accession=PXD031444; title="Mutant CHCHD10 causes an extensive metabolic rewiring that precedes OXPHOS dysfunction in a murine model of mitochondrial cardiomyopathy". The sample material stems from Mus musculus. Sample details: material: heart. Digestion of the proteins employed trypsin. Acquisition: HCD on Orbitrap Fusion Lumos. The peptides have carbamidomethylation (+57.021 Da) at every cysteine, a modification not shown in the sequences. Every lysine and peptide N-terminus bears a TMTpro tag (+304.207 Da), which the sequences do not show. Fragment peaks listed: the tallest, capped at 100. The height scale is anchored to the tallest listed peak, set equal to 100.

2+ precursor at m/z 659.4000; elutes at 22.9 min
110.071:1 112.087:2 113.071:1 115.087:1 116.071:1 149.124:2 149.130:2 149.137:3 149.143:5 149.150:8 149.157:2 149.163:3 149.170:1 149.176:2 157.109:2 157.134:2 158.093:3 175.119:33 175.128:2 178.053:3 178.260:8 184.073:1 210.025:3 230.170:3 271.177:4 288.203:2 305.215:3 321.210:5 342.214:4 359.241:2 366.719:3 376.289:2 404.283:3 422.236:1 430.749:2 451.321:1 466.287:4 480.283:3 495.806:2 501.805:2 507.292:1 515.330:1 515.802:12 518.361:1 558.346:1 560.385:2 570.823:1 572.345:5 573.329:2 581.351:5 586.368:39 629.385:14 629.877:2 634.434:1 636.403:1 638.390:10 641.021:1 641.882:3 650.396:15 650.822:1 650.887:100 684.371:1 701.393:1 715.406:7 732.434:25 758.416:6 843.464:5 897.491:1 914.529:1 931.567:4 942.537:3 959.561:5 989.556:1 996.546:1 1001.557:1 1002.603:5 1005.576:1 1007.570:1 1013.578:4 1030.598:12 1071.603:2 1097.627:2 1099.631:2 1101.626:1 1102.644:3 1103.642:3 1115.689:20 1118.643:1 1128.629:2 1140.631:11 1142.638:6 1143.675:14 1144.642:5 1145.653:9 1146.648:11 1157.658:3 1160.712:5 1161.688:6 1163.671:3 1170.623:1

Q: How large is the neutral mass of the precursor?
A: 1316.785 Da, which is the difference m/z − 1.00728 multiplied by 2.

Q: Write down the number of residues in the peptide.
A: 10 amino acid residues.

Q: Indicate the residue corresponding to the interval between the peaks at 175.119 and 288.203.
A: The difference is 113.084, which corresponds to leucine or isoleucine (L/I), residue mass 113.084.

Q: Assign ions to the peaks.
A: 650.887 parent-NH3++, 586.368 y6, 175.119 y1, 732.434 b4, 1115.689 a9, 650.396 parent-H2O++, 1143.675 b9, 515.802 b8++, 1030.598 b8, 715.406 b4-NH3, 758.416 y8, 959.561 b7, 1002.603 a8, 572.345 b9++, 843.464 b6-NH3, 931.567 a7, 1013.578 b8-NH3, 271.177 y2-NH3, 342.214 y3-NH3, 404.283 b1, 158.093 y1-NH3, 942.537 b7-NH3, 480.283 b7++, 305.215 whole tag, 560.385 b2, 288.203 y2, 359.241 y3, 430.749 b6++, 376.289 a1, 112.087 immonium R-NH3, 157.109 y1-H2O, 422.236 b6-NH3++, 897.491 y9-NH3, 515.330 y5, 684.371 y7-NH3, 701.393 y7, 507.292 b8-NH3++

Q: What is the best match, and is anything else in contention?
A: VRGDAGVALR
Posterior probability: 0.99

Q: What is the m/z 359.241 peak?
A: m/z 359.241 is labelled y3, which refers to the last 3 residues (ALR), charge 1+.

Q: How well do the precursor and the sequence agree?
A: theoretical_mz=659.3997; error=+0.4 ppm.

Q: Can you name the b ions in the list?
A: b1, b2, b4, b6, b7, b8 and b9.

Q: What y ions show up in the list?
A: y1, y2, y3, y5, y6, y7 and y8.